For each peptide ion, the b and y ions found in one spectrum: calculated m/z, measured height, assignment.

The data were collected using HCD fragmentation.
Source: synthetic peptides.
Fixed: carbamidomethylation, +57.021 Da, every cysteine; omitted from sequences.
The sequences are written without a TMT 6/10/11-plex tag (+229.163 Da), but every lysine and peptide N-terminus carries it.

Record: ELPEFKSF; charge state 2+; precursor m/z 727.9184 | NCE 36
166.086 2 y1
359.213 87 b1
472.297 61 b2
492.274 2 y6++
569.350 5 b3
601.863 15 b6++
610.376 17 y3
645.379 10 b7++
698.392 21 b4
757.445 27 y4
845.461 10 b5
886.487 8 y5
983.540 100 y6
1096.624 27 y7

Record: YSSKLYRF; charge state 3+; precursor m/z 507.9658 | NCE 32
166.086 9 y1
322.187 2 y2
393.234 7 b1
462.781 61 b4++
478.300 2 y5++
480.266 4 b2
519.323 100 b5++
521.816 6 y6++
565.332 21 y7++
567.298 3 b3
598.335 4 y4
600.855 69 b6++

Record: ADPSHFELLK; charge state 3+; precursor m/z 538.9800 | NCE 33
369.193 60 b5++
376.276 47 y1
416.234 100 b2
442.727 22 b6++
489.360 64 y2
507.248 68 b7++
508.311 7 y6++
563.790 19 b8++
600.319 83 b4
602.444 47 y3
731.486 59 y4
737.378 21 b5
878.555 50 y5

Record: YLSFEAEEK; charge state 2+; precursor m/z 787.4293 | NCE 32
376.276 55 y1
393.234 100 b1
505.318 46 y2
506.318 64 b2
593.350 45 b3
634.361 28 y3
705.398 56 y4
740.418 22 b4
834.441 34 y5
869.461 53 b5
940.498 24 b6
981.509 36 y6
1068.541 72 y7
1069.540 59 b7
1181.625 57 y8
1198.583 29 b8